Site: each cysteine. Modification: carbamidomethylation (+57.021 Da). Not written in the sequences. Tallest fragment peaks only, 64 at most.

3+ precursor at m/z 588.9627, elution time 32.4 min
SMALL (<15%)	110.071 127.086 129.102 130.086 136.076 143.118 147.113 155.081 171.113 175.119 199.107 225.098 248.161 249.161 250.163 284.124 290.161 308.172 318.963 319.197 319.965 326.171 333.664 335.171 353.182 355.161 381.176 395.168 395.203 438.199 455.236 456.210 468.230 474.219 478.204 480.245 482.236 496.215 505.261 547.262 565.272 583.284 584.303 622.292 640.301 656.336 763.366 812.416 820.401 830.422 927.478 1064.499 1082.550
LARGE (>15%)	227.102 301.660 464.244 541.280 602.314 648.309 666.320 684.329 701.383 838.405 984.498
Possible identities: {"AVHSSTTPGPEVPGEATK": 0.99}
Theoretical neutral mass: 1763.8690 Da
Precursor mass error: -1.5 ppm
Bond coverage: 15 of 17
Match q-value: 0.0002
Neutral mass: 1763.866 Da
Residues the ladder does not order: A1-V2, G14-E15
Fragment assignments: 147.113 [y1], 248.161 [y2], 319.197 [y3], 505.261 [y5], 602.314 [y6], 301.660 [y6++], 701.383 [y7], 830.422 [y8], 927.478 [y9], 464.244 [y9++], 984.498 [y10], 541.280 [y11++], 171.113 [b2], 308.172 [b3], 395.203 [b4], 482.236 [b5], 583.284 [b6], 684.329 [b7], 838.405 [b9], 468.230 [b10++], 1064.499 [b11], 129.102 [y1-H2O], 130.086 [y1-NH3], 584.303 [y6-H2O], 812.416 [y8-H2O], 455.236 [y9-H2O++], 290.161 [b3-H2O], 565.272 [b6-H2O], 666.320 [b7-H2O], 333.664 [b7-H2O++], 763.366 [b8-H2O], 820.401 [b9-H2O], 143.118 [a2], 656.336 [a7], 127.086 [PG-CO internal], 155.081 [PG internal], 199.107 [TP internal], 225.098 [HS internal], 227.102 [PE internal], 284.124 [GPE internal], 326.171 [PEV internal], 353.182 [TPGP internal], 355.161 [PGEA internal], 381.176 [PGPE internal], 456.210 [PGEAT internal], 480.245 [PGPEV internal], 110.071 [H immonium]

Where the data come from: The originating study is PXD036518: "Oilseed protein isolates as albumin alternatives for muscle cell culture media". The proteins underwent trypsin digestion. Instrument and fragmentation method: Orbitrap Exploris 480, HCD.